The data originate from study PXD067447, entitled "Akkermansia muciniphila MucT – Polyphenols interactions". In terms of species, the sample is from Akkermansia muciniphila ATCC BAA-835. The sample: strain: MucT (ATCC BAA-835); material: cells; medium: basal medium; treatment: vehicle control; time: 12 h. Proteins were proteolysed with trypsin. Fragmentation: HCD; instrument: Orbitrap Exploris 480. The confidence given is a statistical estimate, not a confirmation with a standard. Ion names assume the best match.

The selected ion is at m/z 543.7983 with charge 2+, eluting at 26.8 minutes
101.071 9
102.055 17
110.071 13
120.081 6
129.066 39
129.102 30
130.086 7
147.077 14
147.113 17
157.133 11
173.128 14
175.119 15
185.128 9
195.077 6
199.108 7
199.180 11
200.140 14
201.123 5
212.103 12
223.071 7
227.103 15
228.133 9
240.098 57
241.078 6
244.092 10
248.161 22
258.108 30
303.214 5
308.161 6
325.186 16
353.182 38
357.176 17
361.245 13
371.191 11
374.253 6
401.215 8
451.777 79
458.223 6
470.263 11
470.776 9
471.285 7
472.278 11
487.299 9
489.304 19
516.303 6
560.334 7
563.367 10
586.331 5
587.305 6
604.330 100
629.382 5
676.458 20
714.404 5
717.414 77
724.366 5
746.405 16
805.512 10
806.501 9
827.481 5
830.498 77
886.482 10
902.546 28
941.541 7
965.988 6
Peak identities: immonium Q 101.071, immonium E 102.055, a2 173.128, y1 175.119, b2 201.123, b4 458.223, y5 629.382, y7 886.482
Interpretation: TVEQIMIPR (90%)
PTMs: none | Molecular formula: C47H83N13O14S | Theoretical neutral mass: 1085.5903 Da | Precursor mass error: -7.6 ppm | Matched intensity: 7% | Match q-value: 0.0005 | Source protein: HlyC/CorC family transporter (Amuc_0381, B2UNA8) | Position in protein: 218-226 | Protein's organism: Akkermansia muciniphila | Measured neutral mass: 1085.582 Da | Residues whose order the peaks leave open: T1-V2, E3-Q4, I5-P8